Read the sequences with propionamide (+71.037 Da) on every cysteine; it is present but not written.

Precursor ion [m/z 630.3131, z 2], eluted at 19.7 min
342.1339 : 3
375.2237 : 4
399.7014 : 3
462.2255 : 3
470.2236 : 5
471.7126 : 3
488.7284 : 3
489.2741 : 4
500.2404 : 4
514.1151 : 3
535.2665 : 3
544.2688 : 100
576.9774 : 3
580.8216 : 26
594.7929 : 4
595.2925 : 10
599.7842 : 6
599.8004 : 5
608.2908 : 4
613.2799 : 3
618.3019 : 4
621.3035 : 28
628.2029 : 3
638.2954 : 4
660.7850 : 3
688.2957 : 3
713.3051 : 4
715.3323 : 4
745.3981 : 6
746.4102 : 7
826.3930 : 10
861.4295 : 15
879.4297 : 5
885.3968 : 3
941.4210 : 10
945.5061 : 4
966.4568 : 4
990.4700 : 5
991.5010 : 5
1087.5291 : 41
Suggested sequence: ATPEDKQDIDK
Assignment confidence: confident
Other contenders: none
PTMs: none; Cleavages seen: 7 of 10; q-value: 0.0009; Protein match: Septin-5 (SEPTIN5, Q99719); Specificity: one end was not made by the enzyme
Identified fragments: 375.2237 -> y3; 470.2236 -> int PEDK; 535.2665 -> y9-H2O(2+); 544.2688 -> y9(2+); 594.7929 -> y10(2+); 618.3019 -> y5; 621.3035 -> parent-H2O(2+); 746.4102 -> y6; 861.4295 -> y7; 885.3968 -> b8; 990.4700 -> y8; 1087.5291 -> y9

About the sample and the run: The sample is from Homo sapiens. The sample: material: cerebral cortex; clinical group: chronic traumatic encephalopathy; extract: sarkosyl-insoluble fraction. Proteins were proteolysed with trypsin. Data were collected on timsTOF Pro.